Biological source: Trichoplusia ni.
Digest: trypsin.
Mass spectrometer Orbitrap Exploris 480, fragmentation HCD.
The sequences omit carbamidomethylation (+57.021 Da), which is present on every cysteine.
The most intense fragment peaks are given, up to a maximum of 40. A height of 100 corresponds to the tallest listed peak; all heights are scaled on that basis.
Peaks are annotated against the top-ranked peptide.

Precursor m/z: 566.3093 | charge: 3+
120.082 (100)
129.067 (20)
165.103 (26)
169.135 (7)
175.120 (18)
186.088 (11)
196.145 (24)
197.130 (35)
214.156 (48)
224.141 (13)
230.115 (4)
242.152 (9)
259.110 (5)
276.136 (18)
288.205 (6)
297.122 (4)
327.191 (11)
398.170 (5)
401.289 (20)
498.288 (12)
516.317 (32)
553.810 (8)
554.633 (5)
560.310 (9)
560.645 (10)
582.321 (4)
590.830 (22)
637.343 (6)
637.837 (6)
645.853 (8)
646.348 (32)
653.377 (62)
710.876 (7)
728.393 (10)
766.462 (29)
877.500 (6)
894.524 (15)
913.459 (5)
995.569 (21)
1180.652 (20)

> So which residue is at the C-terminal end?
Arginine, i.e. R.

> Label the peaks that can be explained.
175.120	y1 +R
288.205	y2 +L
401.289	y3 +I
516.317	y4 +D
653.377	y5 +H
327.191	y5²⁺
766.462	y6 +I
894.524	y7 +Q
995.569	y8 +T
498.288	y8²⁺
1180.652	y10 +GQ
590.830	y10²⁺
728.393	y12²⁺ +FQ
242.152	b2 +QI
877.500	y7-NH3
553.810	y9-NH3²⁺
582.321	y10-NH3²⁺
645.853	y11-H2O²⁺
646.348	y11-NH3²⁺
224.141	b2-H2O
913.459	b8-H2O
214.156	a2
560.310	parent-H2O³⁺
186.088	QG internal
230.115	QT internal
276.136	FQ internal
120.082	imm(F)
560.645	parent-H2O³⁺ M+1

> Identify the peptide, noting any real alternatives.
QIFQGQTQIHDILR
ID confidence: 0.99

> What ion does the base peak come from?
m/z 120.082 = imm(F); the immonium ion of phenylalanine.

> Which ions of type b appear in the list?
b2.

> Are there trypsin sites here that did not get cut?
No missed sites.